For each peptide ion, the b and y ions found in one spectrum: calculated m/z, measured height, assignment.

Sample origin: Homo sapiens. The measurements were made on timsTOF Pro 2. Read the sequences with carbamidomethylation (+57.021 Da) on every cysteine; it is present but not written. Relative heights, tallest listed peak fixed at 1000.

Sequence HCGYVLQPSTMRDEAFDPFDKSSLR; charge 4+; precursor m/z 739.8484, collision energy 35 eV
298.097 ... 298 b(2)
355.118 ... 81 b(3)
365.671 ... 175 b(6)++
375.235 ... 123 y(3)
426.732 ... 236 y(7)++
462.267 ... 142 y(4)
475.259 ... 1000 y(8)++
518.182 ... 324 b(4)
532.772 ... 97 y(9)++
590.362 ... 272 y(5)
617.250 ... 324 b(5)
705.389 ... 369 y(6)
730.334 ... 94 b(6)
773.350 ... 139 b(13)++
837.872 ... 87 b(14)++
852.457 ... 117 y(7)
858.393 ... 142 b(7)
873.390 ... 194 b(15)++
946.925 ... 281 b(16)++
949.510 ... 117 y(8)
957.954 ... 178 y(16)++
1001.470 ... 71 y(17)++
1004.438 ... 240 b(17)++
1049.997 ... 340 y(18)++
1064.537 ... 94 y(9)
1114.026 ... 281 y(19)++
1170.568 ... 149 y(20)++
1184.012 ... 117 b(20)++
1211.605 ... 184 y(10)
1220.102 ... 32 y(21)++
1391.634 ... 39 b(24)++

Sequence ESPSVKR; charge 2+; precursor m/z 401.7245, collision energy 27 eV
217.082 ... 120 b(2)
303.214 ... 668 y(2)
402.282 ... 714 y(3)
489.314 ... 224 y(4)
586.367 ... 1000 y(5)
673.399 ... 643 y(6)

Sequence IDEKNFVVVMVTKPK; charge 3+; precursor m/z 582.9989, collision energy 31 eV
244.166 ... 549 y(2)
352.212 ... 779 y(6)++
358.161 ... 353 b(3)
372.261 ... 90 y(3)
473.308 ... 1000 y(4)
486.256 ... 680 b(4)
572.377 ... 680 y(5)
574.349 ... 582 y(10)++
600.299 ... 385 b(5)
703.417 ... 541 y(6)
747.367 ... 336 b(6)
759.939 ... 451 y(13)++
802.486 ... 475 y(7)
846.436 ... 467 b(7)
901.554 ... 344 y(8)
945.504 ... 467 b(8)
1000.622 ... 426 y(9)
1044.572 ... 426 b(9)
1147.691 ... 82 y(10)
1175.613 ... 180 b(10)

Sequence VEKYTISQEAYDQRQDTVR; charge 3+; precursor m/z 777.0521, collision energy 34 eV
451.744 ... 1000 y(7)++
520.277 ... 89 b(4)
618.321 ... 350 y(5)
734.408 ... 81 b(6)
798.374 ... 317 y(13)++
905.440 ... 455 y(15)++
986.972 ... 333 y(16)++
1051.019 ... 179 y(17)++

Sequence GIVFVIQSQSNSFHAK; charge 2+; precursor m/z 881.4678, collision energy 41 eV
218.150 ... 327 y(2)
270.181 ... 359 b(3)
355.209 ... 179 y(3)
417.250 ... 641 b(4)
502.277 ... 442 y(4)
516.318 ... 1000 b(5)
589.309 ... 70 y(5)
629.402 ... 417 b(6)
703.352 ... 340 y(6)
757.461 ... 141 b(7)
790.384 ... 167 y(7)
844.493 ... 70 b(8)
918.443 ... 417 y(8)
1005.475 ... 474 y(9)
1133.533 ... 410 y(10)
1246.617 ... 327 y(11)
1260.658 ... 83 b(12)
1345.686 ... 244 y(12)
1492.754 ... 154 y(13)

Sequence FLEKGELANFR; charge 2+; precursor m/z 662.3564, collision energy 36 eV
261.160 ... 714 b(2)
322.187 ... 804 y(2)
507.267 ... 447 y(4)
575.319 ... 964 b(5)
620.352 ... 196 y(5)
704.361 ... 929 b(6)
749.394 ... 750 y(6)
806.416 ... 786 y(7)
934.510 ... 1000 y(8)
1063.553 ... 196 y(9)

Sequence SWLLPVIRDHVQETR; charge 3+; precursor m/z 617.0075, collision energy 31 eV
274.119 ... 729 b(2)
276.167 ... 115 y(2)
387.203 ... 365 b(3)
500.287 ... 812 b(4)
520.765 ... 312 y(8)++
533.268 ... 365 y(4)
675.368 ... 469 y(11)++
731.910 ... 156 y(12)++
769.395 ... 500 y(6)
788.452 ... 479 y(13)++
881.492 ... 1000 y(14)++

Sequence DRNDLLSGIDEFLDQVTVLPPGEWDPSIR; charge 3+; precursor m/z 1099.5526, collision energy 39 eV
577.285 ... 1000 y(10)++
614.289 ... 478 b(5)
633.828 ... 880 y(11)++
688.328 ... 716 b(12)++
727.373 ... 149 b(6)
773.394 ... 358 y(6)
915.947 ... 373 b(16)++
966.471 ... 388 b(17)++
984.511 ... 164 b(9)
1016.005 ... 627 b(18)++
1056.511 ... 821 y(9)
1072.547 ... 164 b(19)++
1153.564 ... 642 y(10)
1198.111 ... 806 b(22)++
1266.648 ... 328 y(11)
1365.716 ... 373 y(12)
1466.764 ... 149 y(13)

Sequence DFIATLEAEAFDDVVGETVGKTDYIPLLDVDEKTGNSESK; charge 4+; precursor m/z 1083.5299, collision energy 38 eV
263.103 ... 645 b(2)
376.187 ... 724 b(3)
447.224 ... 329 b(4)
548.271 ... 1000 b(5)
597.286 ... 329 y(11)++
661.356 ... 750 b(6)
790.398 ... 829 b(7)
816.410 ... 697 y(15)++
861.435 ... 132 b(8)
990.478 ... 566 b(9)
1011.997 ... 631 y(18)++
1061.515 ... 355 b(10)
1062.521 ... 737 y(19)++
1155.063 ... 276 b(22)++
1193.564 ... 132 y(11)
1255.137 ... 513 y(23)++
1319.658 ... 342 y(24)++